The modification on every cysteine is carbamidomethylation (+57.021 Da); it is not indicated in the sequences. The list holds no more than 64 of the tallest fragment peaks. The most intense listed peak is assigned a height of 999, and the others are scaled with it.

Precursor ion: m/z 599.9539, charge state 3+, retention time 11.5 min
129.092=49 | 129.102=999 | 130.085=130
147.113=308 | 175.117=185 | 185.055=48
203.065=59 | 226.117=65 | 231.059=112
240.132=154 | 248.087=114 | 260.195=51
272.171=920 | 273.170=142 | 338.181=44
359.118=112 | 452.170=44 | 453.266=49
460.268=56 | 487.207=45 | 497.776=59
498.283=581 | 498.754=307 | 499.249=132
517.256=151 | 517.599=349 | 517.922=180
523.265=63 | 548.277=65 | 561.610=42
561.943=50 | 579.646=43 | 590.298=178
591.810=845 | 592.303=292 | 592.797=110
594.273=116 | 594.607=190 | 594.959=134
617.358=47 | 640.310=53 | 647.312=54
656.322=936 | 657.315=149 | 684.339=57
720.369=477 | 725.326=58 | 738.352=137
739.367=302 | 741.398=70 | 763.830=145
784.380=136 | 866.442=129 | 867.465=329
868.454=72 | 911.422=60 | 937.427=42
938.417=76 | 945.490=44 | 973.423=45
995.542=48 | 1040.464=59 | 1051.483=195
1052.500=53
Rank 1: DDQKESVGPGNRNEPR
Confidence: very high, 99%
Other contenders: n/a
Modifications: none | Elemental formula: C71H116N26O29 | Theoretical neutral mass: 1796.8402 Da | Precursor mass error: -0.2 ppm | Matched intensity: 42% | Cleavages seen: 9 of 15 | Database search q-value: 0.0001 | Precursor neutral mass: 1796.840 Da | Residues the ladder does not order: G8-E14
Peak assignments: [(175.117, "y1"), (203.065, "a2"), (231.059, "b2"), (272.171, "y2"), (359.118, "b3"), (487.207, "b4"), (498.754, "y9^2"), (523.265, "y14^3"), (548.277, "y10^2"), (561.610, "y15^3"), (561.943, "y15^3+i"), (591.810, "y11^2"), (594.273, "precursor-NH3^3"), (594.607, "precursor-NH3^3+i"), (647.312, "y12-H2O^2"), (656.322, "y12^2"), (720.369, "y13^2"), (763.830, "b14^2"), (938.417, "b9-H2O")]

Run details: Taxonomy: Nasonia vitripennis. Protein digestion was performed with trypsin. Measurements were performed with Q Exactive HF as the instrument.